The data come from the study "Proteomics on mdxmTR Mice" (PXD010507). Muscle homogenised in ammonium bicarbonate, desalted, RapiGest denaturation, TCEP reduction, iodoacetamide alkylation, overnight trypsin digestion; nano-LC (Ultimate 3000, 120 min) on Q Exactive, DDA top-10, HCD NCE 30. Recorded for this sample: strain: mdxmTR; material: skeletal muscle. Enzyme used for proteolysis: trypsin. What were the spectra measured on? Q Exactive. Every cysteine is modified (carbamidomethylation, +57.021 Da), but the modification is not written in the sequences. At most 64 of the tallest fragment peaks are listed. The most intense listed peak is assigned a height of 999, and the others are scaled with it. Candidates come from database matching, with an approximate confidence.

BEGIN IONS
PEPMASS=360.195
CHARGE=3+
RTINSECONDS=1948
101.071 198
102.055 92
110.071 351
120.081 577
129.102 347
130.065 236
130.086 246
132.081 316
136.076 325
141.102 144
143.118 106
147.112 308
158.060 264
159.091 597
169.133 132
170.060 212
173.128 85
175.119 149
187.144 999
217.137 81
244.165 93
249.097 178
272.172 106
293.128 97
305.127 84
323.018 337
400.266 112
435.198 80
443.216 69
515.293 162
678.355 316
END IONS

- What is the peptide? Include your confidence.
  TLWYDRPK, probability 99%

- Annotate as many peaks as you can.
  147.112 (y1 +K), 244.165 (y2 +P), 400.266 (y3 +R), 515.293 (y4 +D), 678.355 (y5 +Y), 129.102 (y1-18), 130.086 (y1-17), 187.144 (a2), 435.198 (int(YDR)), 136.076 (imm Y), 159.091 (imm W)